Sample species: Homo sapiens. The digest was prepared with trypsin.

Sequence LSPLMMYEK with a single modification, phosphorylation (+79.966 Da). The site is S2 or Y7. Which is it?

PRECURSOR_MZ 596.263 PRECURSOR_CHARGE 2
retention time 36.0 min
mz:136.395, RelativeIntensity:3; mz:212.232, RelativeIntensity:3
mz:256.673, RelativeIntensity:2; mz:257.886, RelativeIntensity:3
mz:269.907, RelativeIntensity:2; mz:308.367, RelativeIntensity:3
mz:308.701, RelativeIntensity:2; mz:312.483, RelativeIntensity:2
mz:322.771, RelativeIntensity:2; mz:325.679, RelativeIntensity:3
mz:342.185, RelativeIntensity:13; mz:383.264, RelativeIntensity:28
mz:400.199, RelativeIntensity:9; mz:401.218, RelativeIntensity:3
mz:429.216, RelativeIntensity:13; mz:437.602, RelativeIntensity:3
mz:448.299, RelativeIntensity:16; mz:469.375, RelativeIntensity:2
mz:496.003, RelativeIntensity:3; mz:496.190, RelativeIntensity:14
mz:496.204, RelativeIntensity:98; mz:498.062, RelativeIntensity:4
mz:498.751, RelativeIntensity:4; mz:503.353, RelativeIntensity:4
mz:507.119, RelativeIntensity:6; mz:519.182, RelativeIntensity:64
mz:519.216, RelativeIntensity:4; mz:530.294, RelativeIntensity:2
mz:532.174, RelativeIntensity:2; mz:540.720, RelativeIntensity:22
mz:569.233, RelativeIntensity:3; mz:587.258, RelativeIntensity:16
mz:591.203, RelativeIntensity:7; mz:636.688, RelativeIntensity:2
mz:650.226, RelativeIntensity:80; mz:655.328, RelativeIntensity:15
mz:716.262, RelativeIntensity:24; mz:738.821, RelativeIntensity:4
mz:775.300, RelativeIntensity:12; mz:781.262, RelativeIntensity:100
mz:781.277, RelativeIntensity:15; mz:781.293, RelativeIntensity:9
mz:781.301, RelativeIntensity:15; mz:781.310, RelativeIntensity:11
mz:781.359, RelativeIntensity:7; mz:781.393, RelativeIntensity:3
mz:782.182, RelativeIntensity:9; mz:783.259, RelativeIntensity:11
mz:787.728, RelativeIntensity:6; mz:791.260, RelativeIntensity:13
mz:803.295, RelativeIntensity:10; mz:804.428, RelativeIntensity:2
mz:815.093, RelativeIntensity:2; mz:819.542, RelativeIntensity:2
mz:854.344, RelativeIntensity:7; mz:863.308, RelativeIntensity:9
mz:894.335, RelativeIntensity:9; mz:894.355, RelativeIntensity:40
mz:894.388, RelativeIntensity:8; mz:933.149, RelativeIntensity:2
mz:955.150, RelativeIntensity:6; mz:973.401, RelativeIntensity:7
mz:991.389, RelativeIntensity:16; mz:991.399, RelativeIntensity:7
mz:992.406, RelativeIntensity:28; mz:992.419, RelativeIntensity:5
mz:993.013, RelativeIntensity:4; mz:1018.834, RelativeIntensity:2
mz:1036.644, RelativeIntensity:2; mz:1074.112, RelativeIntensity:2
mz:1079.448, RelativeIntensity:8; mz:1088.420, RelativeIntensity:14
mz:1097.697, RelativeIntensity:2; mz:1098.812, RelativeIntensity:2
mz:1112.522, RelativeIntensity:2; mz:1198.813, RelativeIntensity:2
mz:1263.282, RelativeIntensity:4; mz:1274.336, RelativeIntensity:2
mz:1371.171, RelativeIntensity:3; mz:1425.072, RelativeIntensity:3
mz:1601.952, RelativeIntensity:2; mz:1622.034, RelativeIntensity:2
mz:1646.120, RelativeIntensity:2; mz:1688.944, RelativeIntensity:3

Site: Y7. Peptide: LSPLMMY[Phospho]EK. On the basis of y7^2 at 496.204, y4 at 650.226 and y5 at 781.262, the site that fits is Y7, not S2.

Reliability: 99%
Identified fragments:
  342.185 int. PLM
  429.216 int. SPLM
  496.204 y7^2
  519.182 y3
  587.258 precursor-H2O^2
  650.226 y4
  655.328 b6-H2O
  781.262 y5
  894.355 y6
  973.401 y7-H2O
  991.399 y7